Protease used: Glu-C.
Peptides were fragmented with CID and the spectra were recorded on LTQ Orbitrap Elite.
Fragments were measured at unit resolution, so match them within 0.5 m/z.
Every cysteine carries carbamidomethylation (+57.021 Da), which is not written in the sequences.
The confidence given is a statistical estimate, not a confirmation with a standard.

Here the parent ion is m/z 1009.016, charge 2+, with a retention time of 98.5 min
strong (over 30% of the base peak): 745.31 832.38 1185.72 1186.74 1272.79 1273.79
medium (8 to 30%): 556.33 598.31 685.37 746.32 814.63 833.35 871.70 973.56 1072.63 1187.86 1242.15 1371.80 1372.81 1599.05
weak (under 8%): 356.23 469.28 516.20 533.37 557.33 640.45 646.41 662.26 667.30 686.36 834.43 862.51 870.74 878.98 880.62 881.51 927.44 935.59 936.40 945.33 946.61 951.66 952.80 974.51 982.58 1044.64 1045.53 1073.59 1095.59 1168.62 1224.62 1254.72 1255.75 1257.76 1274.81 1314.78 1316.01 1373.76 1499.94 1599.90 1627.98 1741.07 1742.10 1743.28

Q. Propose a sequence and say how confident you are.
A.
1. AYAINIGGGRVISPEELEE [firm]

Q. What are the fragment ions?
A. 516.20 b5-NH3, 533.37 b5, 646.41 b6, 685.37 b7-H2O, 745.31 y6, 746.32 y6+i, 814.63 b16(2+), 832.38 y7, 833.35 y7+i, 927.44 y8-H2O, 973.56 b10, 974.51 b10+i, 1072.63 b11, 1073.59 b11+i, 1168.62 b12-NH3, 1185.72 b12, 1186.74 b12+i, 1254.72 b13-H2O, 1257.76 y11, 1272.79 b13, 1273.79 b13+i, 1314.78 y12, 1371.80 y13, 1372.81 y13+i, 1627.98 b16, 1741.07 b17, 1742.10 b17+i

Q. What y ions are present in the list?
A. y6, y7, y11, y12 and y13.